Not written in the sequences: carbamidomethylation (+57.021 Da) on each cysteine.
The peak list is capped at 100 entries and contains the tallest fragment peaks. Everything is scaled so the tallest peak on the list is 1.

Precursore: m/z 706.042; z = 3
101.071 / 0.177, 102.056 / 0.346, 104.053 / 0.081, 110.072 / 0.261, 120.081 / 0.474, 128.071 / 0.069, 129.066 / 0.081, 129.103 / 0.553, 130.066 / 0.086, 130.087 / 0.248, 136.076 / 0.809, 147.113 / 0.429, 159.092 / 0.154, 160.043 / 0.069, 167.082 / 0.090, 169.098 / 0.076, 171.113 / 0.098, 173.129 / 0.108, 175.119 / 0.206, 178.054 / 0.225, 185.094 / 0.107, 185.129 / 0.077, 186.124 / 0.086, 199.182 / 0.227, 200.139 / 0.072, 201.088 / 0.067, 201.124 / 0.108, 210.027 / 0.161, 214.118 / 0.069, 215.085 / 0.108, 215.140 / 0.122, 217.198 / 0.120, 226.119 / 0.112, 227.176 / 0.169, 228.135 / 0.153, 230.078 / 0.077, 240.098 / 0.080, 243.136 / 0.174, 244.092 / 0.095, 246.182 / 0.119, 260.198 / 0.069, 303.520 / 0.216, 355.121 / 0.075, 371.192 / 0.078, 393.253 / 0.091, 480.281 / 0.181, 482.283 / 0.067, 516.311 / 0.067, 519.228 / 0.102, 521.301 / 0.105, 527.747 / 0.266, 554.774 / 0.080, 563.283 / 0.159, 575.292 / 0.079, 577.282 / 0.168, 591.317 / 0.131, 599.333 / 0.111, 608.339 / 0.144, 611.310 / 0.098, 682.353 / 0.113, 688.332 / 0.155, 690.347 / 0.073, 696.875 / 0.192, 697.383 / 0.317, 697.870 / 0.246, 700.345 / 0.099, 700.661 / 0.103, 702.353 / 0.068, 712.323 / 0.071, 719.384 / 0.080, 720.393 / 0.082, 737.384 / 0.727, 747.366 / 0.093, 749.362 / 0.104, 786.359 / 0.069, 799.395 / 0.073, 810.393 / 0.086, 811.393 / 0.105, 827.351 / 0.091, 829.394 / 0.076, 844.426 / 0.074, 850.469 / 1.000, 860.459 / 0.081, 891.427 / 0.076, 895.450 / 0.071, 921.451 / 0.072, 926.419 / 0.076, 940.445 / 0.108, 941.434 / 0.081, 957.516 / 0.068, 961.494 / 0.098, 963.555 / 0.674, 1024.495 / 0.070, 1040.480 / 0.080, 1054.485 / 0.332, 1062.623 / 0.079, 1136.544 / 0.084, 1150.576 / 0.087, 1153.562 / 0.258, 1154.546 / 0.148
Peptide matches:
1. LNKYYEENVLLEQSFVK: 0.99
Formula: C98H150N22O30
Share of listed intensity explained: 56%
Backbone bonds with an ion: 13 of 16
From protein: Elongation factor Ts (tsf, A0ABT6TH80)
Protein positions: 148-164
Measured neutral mass: 2115.104 Da
Residues the ladder does not order: L1-N2, K3-Y5
Interpreted peaks:
| m/z | ion |
|---|---|
| 101.07 | immonium Q |
| 102.06 | immonium E |
| 120.08 | immonium F |
| 129.10 | y1-H2O |
| 130.09 | y1-NH3 |
| 136.08 | immonium Y |
| 147.11 | y1 |
| 186.12 | int NV-CO |
| 199.18 | int LL-CO |
| 200.14 | a2 |
| 214.12 | int NV |
| 215.14 | int LE-CO |
| 227.18 | int LL |
| 228.14 | b2 |
| 243.14 | int LE |
| 244.09 | int EN |
| 246.18 | y2 |
| 371.19 | int LEQ |
| 393.25 | y3 |
| 480.28 | y4 |
| 482.28 | y8²⁺ |
| 519.23 | b8-NH3²⁺ |
| 527.75 | b8²⁺ |
| 577.28 | b9²⁺ |
| 591.32 | y5-NH3 |
| 608.34 | y5 |
| 682.35 | b5 |
| 737.38 | y6 |
| 811.39 | b6 |
| 850.47 | y7 |
| 940.45 | b7 |
| 963.56 | y8 |
| 1054.49 | b8 |
| 1062.62 | y9 |
| 1153.56 | b9 |

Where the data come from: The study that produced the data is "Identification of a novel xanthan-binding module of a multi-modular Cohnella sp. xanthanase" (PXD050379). Organism: Cohnella sp. A xanthan-degrading Cohnella sp. isolate from spoiled food thickener was grown on LB, glucose mineral medium or xanthan mineral medium. Culture supernatant secretomes (three biological replicates per medium) were compared by label-free proteomics to find xanthan-induced enzymes, leading to the xanthanase CspXan9 and its novel CBM66 xanthan-binding module. The sample: strain: 56 VKM B-36720; genome: JAZDQE000000000; material: culture supernatant (secretome); extract: in-gel tryptic digest. The proteins had been digested by trypsin. These are HCD spectra acquired on Q Exactive HF.